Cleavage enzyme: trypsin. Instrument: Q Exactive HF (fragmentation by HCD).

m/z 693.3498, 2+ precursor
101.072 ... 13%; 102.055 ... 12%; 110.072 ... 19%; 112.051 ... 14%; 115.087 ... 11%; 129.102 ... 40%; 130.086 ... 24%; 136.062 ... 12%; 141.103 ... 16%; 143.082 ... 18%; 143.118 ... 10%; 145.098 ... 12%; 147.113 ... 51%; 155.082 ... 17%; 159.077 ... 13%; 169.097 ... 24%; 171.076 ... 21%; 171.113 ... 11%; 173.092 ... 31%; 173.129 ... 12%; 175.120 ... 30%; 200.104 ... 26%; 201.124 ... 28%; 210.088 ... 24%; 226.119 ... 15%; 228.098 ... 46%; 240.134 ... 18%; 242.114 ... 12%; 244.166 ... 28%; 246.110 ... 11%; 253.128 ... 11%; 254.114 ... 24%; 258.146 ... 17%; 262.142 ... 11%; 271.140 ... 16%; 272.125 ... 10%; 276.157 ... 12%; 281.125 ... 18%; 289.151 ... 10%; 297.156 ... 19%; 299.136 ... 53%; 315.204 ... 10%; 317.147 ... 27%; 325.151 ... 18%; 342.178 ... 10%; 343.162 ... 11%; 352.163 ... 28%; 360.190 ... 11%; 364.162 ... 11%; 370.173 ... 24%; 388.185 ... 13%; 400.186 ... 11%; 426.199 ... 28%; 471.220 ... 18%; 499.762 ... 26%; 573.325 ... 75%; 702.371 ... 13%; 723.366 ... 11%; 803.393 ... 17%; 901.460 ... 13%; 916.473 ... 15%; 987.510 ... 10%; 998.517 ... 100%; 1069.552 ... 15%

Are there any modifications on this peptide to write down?
No, none.

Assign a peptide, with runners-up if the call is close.
GSTAAPAQEPTVEK [secure]

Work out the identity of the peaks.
{"immonium Q": 101.072, "immonium E": 102.055, "y1-H2O": 129.102, "y1-NH3": 130.086, "y1": 147.113, "b3-H2O": 228.098, "internal AAP": 240.134, "b3": 246.110, "y2-H2O": 258.146, "y2": 276.157, "a4": 289.151, "internal PAQ": 297.156, "b4-H2O": 299.136, "b4": 317.147, "a5": 360.190, "b5-H2O": 370.173, "b5": 388.185, "internal PAQE": 426.199, "y9++": 499.762, "y5": 573.325, "y6": 702.371, "y8": 901.460, "y9": 998.517, "y10": 1069.552}

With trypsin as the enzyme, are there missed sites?
Zero missed sites.

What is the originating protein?
Titin homolog (ttn-1, G4SLH0, Caenorhabditis elegans), residues 4750 to 4763.

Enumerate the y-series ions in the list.
y1, y2, y5, y6, y8, y9 and y10.

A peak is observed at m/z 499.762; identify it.
That peak, m/z 499.762, is y9++: the last 9 residues (PAQEPTVEK), charge 2+.